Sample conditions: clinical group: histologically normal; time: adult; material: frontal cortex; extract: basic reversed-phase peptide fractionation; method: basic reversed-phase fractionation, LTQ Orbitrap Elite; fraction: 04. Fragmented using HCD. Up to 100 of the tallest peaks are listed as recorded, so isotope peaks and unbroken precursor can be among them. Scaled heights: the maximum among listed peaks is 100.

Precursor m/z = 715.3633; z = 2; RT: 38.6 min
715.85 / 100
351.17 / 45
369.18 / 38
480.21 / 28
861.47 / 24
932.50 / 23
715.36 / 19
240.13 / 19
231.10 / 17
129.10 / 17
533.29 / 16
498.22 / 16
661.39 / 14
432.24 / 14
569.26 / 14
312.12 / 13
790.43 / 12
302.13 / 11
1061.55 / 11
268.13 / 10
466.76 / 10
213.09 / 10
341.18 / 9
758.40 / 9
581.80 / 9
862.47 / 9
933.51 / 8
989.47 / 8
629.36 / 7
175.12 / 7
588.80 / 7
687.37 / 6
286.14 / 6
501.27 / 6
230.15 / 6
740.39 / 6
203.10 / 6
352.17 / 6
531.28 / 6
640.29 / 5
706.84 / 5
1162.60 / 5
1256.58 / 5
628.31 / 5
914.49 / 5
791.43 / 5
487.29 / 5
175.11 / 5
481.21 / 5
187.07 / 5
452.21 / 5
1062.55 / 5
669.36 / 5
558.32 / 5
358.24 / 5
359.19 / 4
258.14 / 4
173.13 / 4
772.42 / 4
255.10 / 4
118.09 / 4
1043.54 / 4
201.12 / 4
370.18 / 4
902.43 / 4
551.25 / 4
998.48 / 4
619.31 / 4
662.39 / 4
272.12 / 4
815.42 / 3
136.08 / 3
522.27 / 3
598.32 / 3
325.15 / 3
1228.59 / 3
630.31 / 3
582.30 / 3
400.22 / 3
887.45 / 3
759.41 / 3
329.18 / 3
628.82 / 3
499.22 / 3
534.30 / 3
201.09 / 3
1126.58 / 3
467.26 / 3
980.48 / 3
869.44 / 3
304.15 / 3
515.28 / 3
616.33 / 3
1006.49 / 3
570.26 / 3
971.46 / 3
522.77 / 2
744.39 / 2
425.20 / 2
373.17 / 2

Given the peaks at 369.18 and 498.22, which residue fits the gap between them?
It works out to 129.04, which fits glutamate (E) (residue mass 129.04).

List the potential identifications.
(-17.03)-QGVTEAAEKTKEGV
Confidence: secure, 99%

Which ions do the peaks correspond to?
y1 = 118.09, y2 = 175.11, y3 = 304.15, y4 = 432.24, y5 = 533.29, y6 = 661.39, y7 = 790.43, y8 = 861.47, y9 = 932.50, y9++ = 466.76, y10 = 1061.55, y10++ = 531.28, y11 = 1162.60, y11++ = 581.80, b3 = 268.13, b4 = 369.18, b5 = 498.22, b6 = 569.26, b7 = 640.29, b10 = 998.48, b11 = 1126.58, b12++ = 628.31, y3-H2O = 286.14, y5-H2O = 515.28, y7-H2O = 772.42, y9-H2O = 914.49, y10-H2O = 1043.54, y10-H2O++ = 522.27, b4-H2O = 351.17, b5-H2O = 480.21, b6-H2O = 551.25, b10-H2O = 980.48, b12-H2O++ = 619.31, a3 = 240.13, a4 = 341.18, prec-NH3++ = 706.84, prec++ = 715.36, int VT-CO = 173.13, int EG = 187.07, int EA = 201.09, int VT = 201.12, int TE-CO = 203.10, int TE-H2O = 213.09, int KT = 230.15, int TE = 231.10, int EK = 258.14, int EAA = 272.12, int TEA = 302.13, int AEK = 329.18, int KTK = 358.24, int EKT = 359.19, int TEAA = 373.17, int AAEK = 400.22, int EKTK = 487.29, b4-H2O isotope = 352.17, b4 isotope = 370.18, y9++ isotope = 467.26, b5-H2O isotope = 481.21, b5 isotope = 499.22, y10-H2O++ isotope = 522.77, y5 isotope = 534.30, b6 isotope = 570.26, y11++ isotope = 582.30, b12++ isotope = 628.82, y6 isotope = 662.39, y7 isotope = 791.43, y8 isotope = 862.47, y9 isotope = 933.51, y10 isotope = 1062.55

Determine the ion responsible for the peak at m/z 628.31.
The ion b12++ gives the peak at m/z 628.31; it corresponds to the first 12 residues (QGVTEAAEKTKE), charge 2+.